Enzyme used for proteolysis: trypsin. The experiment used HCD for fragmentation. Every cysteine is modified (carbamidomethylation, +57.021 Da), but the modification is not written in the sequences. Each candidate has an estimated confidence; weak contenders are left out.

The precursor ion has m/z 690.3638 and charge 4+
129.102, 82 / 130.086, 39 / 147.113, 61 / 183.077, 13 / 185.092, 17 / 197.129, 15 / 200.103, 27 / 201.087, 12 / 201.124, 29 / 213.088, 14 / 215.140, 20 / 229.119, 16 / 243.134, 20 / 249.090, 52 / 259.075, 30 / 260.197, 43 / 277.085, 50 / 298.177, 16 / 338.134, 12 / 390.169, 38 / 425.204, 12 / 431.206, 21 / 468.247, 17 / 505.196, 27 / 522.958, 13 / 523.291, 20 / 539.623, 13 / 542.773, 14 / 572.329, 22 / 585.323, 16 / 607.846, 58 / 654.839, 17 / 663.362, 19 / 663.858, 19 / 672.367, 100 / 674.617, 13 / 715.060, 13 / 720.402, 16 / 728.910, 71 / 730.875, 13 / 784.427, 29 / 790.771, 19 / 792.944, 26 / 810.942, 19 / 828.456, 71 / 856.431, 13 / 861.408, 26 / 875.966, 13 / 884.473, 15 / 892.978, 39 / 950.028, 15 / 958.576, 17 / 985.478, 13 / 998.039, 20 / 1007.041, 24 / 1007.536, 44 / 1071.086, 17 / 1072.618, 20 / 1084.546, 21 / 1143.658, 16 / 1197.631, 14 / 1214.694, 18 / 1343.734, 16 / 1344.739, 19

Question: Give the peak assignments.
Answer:
y1-H2O 129.10
y1-NH3 130.09
y1 147.11
internal EA-H2O 183.08
internal AQ 200.10
internal EA 201.09
internal ID-CO 201.12
b2-CH4SO 213.09
internal EI-CO 215.14
internal ID 229.12
internal EI 243.13
a2 249.09
b2-H2O 259.08
y2 260.20
b2 277.09
b3 390.17
b7²⁺ 431.21
b4 505.20
y10²⁺ 572.33
y5-H2O 585.32
y11²⁺ 607.85
y12-H2O²⁺ 663.36
y12-NH3²⁺ 663.86
y12²⁺ 672.37
y13-NH3²⁺ 720.40
y13²⁺ 728.91
y14-NH3²⁺ 784.43
y14²⁺ 792.94
y15²⁺ 828.46
b7 861.41
y16-NH3²⁺ 884.47
y16²⁺ 892.98
y8 958.58
y18-H2O²⁺ 998.04
y18²⁺ 1007.04
y18²⁺ 13C 1007.54
y19²⁺ 1071.09
y9 1072.62
y10 1143.66
y11 1214.69
y12 1343.73
y12 13C 1344.74

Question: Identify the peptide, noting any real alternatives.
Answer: M[+15.9949]EIDLKDLEAQIEAANKARDEVIK, probability 0.99

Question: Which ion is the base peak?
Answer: m/z 672.367 is due to y12²⁺, that is, the last 12 residues (EAANKARDEVIK), charge 2+.